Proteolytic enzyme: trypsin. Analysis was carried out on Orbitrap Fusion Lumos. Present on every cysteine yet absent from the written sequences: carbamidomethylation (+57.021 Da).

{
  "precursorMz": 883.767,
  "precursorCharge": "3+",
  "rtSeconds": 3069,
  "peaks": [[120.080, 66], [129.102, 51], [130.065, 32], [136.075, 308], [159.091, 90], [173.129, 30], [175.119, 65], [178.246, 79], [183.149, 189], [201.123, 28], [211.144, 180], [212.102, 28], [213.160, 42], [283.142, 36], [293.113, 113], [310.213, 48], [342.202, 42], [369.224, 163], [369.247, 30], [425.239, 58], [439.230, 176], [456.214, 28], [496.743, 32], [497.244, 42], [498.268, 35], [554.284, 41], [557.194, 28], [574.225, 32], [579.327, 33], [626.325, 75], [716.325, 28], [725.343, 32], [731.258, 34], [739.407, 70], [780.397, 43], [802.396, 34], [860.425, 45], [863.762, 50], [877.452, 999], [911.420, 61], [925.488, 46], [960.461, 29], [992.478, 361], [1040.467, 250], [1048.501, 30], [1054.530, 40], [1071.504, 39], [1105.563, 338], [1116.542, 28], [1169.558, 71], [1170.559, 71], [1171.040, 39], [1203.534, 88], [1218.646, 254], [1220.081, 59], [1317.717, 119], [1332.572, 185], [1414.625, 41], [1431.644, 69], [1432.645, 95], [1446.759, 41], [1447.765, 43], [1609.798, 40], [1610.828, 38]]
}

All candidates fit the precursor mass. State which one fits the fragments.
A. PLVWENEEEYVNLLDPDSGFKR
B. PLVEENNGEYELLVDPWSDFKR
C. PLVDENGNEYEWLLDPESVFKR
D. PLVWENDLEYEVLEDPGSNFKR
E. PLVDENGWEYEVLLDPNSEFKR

It's E: PLVDENGWEYEVLLDPNSEFKR.

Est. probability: 99%
Explained peaks:
120.080: immonium F
136.075: immonium Y
159.091: immonium W
175.119: y1
183.149: a2
211.144: b2
212.102: internal PN
213.160: internal LV
293.113: internal EY
310.213: b3
342.202: internal EVL
425.239: b4
439.230: y7(2+)
496.743: y8(2+)
554.284: b5
579.327: y4
725.343: b7
780.397: y6
860.425: y7-NH3
877.452: y7
911.420: b8
992.478: y8
1040.467: b9
1048.501: y17(2+)
1105.563: y9
1203.534: b10
1218.646: y10
1220.081: y20(2+)
1317.717: y11
1332.572: b11
1414.625: b12-NH3
1431.644: b12
1432.645: b12 13C
1446.759: y12
1447.765: y12 13C